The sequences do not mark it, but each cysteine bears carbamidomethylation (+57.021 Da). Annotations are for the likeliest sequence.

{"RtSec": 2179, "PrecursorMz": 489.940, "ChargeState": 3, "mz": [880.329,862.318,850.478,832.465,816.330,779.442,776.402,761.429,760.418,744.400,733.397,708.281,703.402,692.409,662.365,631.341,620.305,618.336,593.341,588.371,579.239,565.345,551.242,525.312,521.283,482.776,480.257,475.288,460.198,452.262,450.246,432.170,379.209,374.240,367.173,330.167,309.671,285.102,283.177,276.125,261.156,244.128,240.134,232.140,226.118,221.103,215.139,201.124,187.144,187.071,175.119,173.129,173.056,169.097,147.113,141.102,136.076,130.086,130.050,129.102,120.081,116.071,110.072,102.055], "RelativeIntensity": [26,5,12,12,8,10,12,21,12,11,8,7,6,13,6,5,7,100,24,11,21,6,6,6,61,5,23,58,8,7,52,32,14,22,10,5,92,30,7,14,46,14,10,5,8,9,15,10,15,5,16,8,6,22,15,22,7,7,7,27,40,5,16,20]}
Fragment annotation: imm H (110.072); imm F (120.081); int AP-CO (141.102); int AP (169.097); y1 (175.119); y2 (232.140); int APA (240.134); y6++ (309.671); b4 (367.173); y3 (379.209); y4 (450.246); a5 (452.262); b5 (480.257); y5 (521.283); a6 (565.345); b6 (593.341); y6 (618.336); b7 (692.409); b8-H2O (761.429); y8 (776.402); b8 (779.442); b9-H2O (832.465); b9 (850.478)
Best candidate: ATGHLIVSAPAAFGR - 0.99
Modified residues: none | Molecular formula: C66H106N20O18 | Intensity explained: 52% | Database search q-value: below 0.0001 | Organism: Cupriavidus necator | Order taken from the database: A1-H4
Looks chimeric with: M[+15.9949]HFFEGDITINK/3 at m/z 489.90, with y1 (147.113); y2 (261.156); b2 (285.102); y3 (374.240); b3 (432.170); y4 (475.288); b4 (579.239); y5 (588.371); y6 (703.402); b5 (708.281); y7 (760.418); b7 (880.329)

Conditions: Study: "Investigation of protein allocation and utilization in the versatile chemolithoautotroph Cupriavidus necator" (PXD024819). The origin of the sample is Cupriavidus necator H16. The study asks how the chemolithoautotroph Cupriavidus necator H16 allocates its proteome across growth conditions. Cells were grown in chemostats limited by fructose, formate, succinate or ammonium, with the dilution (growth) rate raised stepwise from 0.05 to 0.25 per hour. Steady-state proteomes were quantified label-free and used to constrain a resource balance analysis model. Conditions of this sample: strain: H16 (DSM 428); genome: GCA_000009285.2; material: whole cells; setting: chemostat steady state; medium: minimal medium, ammonium limitation (fructose carbon source); dilution rate: 0.20 per hour. enzyme=trypsin. The instrument in this experiment was Q Exactive HF; ions were fragmented by HCD.